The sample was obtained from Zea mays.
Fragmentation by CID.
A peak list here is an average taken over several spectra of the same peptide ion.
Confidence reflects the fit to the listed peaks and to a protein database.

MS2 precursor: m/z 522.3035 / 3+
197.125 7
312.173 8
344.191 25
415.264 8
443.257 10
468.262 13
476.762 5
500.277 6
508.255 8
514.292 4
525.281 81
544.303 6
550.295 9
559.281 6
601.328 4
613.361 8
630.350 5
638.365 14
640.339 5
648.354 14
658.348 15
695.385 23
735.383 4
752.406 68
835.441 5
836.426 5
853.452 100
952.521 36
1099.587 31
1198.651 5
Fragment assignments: y(9) 853.452; y(5) 525.281; y(8) 752.406; y(10) 952.521; y(11) 1099.587; int. PVF 344.191; y(7) 695.385; y(13)^2+ 648.354; y(6) 638.365; y(4) 468.262; int. PVFV 443.257; y(11)^2+ 550.295; y(2) 312.173; b(6) 613.361; y(5)-NH3 508.255; int. PV 197.125; int. PVFVT 544.303; y(12) 1198.651; y(9)-NH3 836.426; y(10)^2+ 476.762; y(9)-H2O 835.441; int. PVFVTG 601.328; y(8)-NH3 735.383
Shortlist: {"VGIPVFVTGGIGGVHR": 0.99}
Modified residues: none
Elemental formula: C72H117N21O18
Calculated monoisotopic mass: 1563.8885 Da
Bonds covered: 11 of 15